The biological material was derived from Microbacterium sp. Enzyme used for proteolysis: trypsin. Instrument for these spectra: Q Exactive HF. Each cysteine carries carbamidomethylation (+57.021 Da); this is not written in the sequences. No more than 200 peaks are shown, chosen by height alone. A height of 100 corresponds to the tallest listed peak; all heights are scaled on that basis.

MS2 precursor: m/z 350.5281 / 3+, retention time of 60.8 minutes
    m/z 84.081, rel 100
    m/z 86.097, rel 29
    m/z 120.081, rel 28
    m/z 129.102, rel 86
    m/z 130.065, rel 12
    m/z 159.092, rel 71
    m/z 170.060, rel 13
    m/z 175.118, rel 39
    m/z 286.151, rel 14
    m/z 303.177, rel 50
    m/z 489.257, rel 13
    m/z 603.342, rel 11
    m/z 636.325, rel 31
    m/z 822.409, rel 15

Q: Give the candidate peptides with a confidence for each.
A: VKWFWQR (0.99)

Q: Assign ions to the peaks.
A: 175.118 = y_1, 303.177 = y_2, 489.257 = y_3, 636.325 = y_4, 822.409 = y_5, 286.151 = y_2-NH3, 84.081 = imm(K-NH3), 120.081 = imm(F), 159.092 = imm(W)